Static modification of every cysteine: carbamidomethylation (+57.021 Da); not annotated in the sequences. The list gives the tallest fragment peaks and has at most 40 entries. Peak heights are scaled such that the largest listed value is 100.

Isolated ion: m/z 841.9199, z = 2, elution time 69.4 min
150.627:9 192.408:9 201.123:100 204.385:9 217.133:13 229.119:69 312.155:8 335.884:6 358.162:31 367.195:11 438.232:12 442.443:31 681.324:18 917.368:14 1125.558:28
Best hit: DIELSPFSIGADAGYK (probable, 90%)
Modifications: none | Calculated monoisotopic mass: 1681.8199 Da | Mass error: +3.2 ppm | Matched intensity: 73% | Backbone bonds with an ion: 6 of 15 | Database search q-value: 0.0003 | Protein match: Outer membrane efflux protein (HMPREF9195_01034, A0AA87TF86) | Residues whose order the peaks leave open: D1-I2, L4-S5, P6-I9, G10-D12, G14-K16
Peak identities: 201.12 (a2), 229.12 (b2), 358.16 (b3), 367.20 (y3), 438.23 (y4), 681.32 (y7), 1125.56 (y11)

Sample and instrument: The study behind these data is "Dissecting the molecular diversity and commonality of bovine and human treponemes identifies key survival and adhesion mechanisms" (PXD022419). The sample: material: cell pellet. Digest: trypsin. Instrument of acquisition: Q Exactive.